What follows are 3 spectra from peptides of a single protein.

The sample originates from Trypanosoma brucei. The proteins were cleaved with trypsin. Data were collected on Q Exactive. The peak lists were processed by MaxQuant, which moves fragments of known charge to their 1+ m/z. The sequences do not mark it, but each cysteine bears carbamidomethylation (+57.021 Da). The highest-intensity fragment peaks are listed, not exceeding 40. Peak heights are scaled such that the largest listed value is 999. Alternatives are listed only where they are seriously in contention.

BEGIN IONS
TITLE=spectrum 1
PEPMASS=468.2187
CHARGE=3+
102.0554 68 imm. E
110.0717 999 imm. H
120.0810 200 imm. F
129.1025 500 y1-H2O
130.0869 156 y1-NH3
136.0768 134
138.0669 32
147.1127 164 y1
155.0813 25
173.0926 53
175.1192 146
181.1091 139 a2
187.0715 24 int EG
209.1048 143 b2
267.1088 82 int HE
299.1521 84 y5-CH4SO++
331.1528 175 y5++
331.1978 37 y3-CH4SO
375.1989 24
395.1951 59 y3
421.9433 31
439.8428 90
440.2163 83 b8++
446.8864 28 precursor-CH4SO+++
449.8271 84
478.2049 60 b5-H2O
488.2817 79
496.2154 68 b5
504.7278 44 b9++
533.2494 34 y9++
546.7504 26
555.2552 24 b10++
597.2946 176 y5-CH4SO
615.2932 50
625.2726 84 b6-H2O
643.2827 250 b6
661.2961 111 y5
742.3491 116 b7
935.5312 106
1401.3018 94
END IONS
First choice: HAEGTFVHETM[Oxidation]K
Match probability: 99%

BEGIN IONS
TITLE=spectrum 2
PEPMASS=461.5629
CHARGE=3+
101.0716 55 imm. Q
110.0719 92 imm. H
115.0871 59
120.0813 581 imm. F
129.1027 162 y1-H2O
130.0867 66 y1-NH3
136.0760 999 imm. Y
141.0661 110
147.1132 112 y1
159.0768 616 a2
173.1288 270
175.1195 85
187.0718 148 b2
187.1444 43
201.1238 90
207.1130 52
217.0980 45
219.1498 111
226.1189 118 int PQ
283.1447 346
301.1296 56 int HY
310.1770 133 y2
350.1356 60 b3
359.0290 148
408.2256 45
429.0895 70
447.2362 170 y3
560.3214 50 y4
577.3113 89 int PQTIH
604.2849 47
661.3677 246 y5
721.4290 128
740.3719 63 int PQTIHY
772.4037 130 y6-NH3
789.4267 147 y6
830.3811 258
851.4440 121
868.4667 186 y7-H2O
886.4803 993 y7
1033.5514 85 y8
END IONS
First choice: DAYFPQTIHYK
Match probability: 99%

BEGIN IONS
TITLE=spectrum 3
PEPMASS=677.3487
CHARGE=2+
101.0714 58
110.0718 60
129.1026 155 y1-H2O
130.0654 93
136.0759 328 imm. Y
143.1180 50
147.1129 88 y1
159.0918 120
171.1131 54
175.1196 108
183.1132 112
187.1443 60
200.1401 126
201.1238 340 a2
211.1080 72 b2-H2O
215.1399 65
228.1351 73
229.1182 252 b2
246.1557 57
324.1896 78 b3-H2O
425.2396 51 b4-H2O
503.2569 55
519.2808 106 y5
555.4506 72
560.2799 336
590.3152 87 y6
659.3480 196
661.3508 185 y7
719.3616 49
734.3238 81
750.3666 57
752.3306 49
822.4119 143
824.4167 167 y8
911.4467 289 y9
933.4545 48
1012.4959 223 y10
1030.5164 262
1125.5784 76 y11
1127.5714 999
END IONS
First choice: EVLTSYAASGVEK
Match probability: 99%

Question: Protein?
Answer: DUF2817 domain-containing protein (Tb06.26G9.1010, Q586Z8).

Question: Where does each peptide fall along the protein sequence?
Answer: EVLTSYAASGVEK (248-260), HAEGTFVHETMK (353-364), DAYFPQTIHYK (369-379).

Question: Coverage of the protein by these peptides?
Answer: Of the 399 residues in the protein, the peptides cover 36, or 9%.